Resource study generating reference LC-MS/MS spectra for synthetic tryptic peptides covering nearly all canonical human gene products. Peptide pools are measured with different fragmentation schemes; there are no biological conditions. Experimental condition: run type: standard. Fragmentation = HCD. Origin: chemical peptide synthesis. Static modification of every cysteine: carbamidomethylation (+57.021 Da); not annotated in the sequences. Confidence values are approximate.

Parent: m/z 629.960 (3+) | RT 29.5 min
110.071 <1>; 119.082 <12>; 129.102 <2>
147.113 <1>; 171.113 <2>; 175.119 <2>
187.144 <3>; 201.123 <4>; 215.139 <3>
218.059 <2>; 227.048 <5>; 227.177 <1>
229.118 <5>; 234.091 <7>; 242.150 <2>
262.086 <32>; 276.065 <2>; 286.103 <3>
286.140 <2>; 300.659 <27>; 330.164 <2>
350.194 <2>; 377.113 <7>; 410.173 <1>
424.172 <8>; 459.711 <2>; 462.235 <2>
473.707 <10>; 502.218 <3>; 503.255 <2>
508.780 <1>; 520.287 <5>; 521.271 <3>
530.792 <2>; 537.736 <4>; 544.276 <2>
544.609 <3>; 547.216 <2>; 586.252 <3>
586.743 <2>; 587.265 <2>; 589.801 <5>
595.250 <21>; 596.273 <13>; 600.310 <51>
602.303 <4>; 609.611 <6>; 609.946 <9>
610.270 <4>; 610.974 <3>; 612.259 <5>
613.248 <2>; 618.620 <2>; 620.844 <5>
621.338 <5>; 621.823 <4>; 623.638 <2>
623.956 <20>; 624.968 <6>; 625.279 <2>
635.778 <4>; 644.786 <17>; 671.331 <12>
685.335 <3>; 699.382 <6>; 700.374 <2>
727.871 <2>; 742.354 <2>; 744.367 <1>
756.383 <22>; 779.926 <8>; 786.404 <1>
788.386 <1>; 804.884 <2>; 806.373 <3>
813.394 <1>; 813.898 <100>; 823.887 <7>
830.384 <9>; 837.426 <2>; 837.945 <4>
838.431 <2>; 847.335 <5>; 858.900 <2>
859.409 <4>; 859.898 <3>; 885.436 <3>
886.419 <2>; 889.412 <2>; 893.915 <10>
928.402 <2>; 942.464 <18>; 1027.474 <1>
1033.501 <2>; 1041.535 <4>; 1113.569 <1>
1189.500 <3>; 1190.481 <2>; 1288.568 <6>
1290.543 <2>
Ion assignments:
y1: 175.119
y4: 503.255
y5: 600.310
y5(2+): 300.659
y6: 699.382
y6(2+): 350.194
y8: 885.436
y9: 942.464
y10: 1041.535
y10(2+): 521.271
y11(2+): 589.801
y12(2+): 671.331
y13(2+): 727.871
y14(2+): 756.383
y15(2+): 813.898
y16(2+): 893.915
b2: 262.086
b3: 377.113
b5: 547.216
b7: 847.335
b7(2+): 424.172
b8(2+): 473.707
b9(2+): 502.218
b10(2+): 537.736
b11: 1189.500
b11(2+): 595.250
b12: 1288.568
b12(2+): 644.786
y15-H2O(2+): 804.884
b8-H2O: 928.402
b11-H2O(2+): 586.252
b12-H2O(2+): 635.778
a2: 234.091
precursor-H2O(3+): 623.956
int. GL: 171.113
int. CD: 276.065
int. DGL: 286.140
immonium H: 110.071
Interpretation: TCDGLYHVGADVPQAER
Match confidence: 99%
Lower-ranked matches: none found
Modifications: only the fixed ones
Elemental formula: C79H122N24O28S
Explained intensity: 68%
Neutral mass: 1886.858 Da